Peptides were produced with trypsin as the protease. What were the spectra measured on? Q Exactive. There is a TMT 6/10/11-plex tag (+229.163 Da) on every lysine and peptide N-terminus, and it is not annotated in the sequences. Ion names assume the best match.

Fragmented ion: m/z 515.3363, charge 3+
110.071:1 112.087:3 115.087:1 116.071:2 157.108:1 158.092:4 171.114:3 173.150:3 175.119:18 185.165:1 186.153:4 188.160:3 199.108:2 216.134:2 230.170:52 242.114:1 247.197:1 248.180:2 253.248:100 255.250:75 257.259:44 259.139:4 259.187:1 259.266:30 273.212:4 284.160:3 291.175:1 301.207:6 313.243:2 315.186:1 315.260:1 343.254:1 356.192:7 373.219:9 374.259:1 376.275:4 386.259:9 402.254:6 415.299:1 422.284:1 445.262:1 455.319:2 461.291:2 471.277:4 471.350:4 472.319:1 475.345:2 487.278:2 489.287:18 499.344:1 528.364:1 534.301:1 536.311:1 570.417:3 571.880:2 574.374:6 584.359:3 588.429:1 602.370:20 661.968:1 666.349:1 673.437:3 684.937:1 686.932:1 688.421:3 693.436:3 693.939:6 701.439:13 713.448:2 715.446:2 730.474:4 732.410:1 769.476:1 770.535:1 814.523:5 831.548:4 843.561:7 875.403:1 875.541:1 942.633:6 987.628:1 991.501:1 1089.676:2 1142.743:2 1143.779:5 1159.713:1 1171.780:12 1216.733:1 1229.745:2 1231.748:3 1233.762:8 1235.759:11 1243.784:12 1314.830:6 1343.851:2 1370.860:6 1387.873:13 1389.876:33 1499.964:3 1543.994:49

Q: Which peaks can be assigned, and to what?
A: 112.087 imm(R-NH3), 157.108 y1-H2O, 158.092 y1-NH3, 175.119 y1, 230.170 intact tag, 259.139 y2-NH3, 273.212 a1, 301.207 b1, 356.192 y3-NH3, 373.219 y3, 374.259 a2, 402.254 b2, 422.284 y5++, 461.291 a3, 471.277 b3-H2O, 489.287 b3, 528.364 y7++, 570.417 int(VLK), 571.880 y8++, 574.374 a4, 584.359 b4-H2O, 602.370 b4, 701.439 b5, 713.448 y4-NH3, 730.474 y4, 814.523 b6, 843.561 y5, 942.633 y6, 1142.743 y8, 1143.779 a7, 1171.780 b7, 1243.784 y9, 1543.994 parent

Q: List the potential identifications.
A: ATSLVLKPTR
Estimated confidence: high
Alternatives: none

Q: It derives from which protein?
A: Probable glucan 1,3-alpha-glucosidase (KIW84_051910, A0A9D5AGN1, Pisum sativum), residues 226 to 235.

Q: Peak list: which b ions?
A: b1, b2, b3, b4, b5, b6 and b7.

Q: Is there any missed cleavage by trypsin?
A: The peptide contains none.